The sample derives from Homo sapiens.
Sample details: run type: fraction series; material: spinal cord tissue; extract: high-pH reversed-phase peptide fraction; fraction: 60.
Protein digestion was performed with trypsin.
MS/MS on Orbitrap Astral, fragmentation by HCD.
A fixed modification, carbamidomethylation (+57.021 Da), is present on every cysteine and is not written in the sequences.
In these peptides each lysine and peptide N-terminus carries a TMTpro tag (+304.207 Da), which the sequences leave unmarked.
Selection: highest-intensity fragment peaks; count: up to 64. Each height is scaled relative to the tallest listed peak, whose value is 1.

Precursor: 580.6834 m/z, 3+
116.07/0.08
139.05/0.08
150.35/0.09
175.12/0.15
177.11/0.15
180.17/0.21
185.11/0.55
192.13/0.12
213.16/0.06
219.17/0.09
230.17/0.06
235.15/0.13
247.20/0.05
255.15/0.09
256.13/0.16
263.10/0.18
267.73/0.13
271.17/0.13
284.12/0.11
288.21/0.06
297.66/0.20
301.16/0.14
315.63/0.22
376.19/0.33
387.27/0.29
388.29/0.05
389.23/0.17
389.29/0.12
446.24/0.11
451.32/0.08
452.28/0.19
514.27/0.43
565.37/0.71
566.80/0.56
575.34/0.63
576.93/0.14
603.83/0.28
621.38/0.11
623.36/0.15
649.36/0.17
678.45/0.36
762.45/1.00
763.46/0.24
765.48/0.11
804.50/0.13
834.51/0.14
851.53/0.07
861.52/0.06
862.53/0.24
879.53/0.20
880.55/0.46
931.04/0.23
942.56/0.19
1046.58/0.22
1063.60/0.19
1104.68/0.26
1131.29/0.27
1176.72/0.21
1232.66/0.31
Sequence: FLLSNVLFDVLR (0.99)
Modified residues: only the fixed ones
Chemical formula: C77[13C]7H135N17[15N]2O20
Error: -1.3 ppm
Matched intensity: 30%
Source protein: E3 ubiquitin-protein ligase RNF123 (RNF123, Q5XPI4)
Measured neutral mass: 1739.028 Da
Order taken from the database: F8-D9
Ions assigned:
m/z 762.45: y6
m/z 565.37: b2
m/z 678.45: b3
m/z 376.19: internal LFD
m/z 387.27: y3
m/z 879.53: b5
m/z 452.28: b1
m/z 649.36: y5
m/z 175.12: y1
m/z 271.17: y2-NH3
m/z 765.48: b4
m/z 288.21: y2
m/z 861.52: y7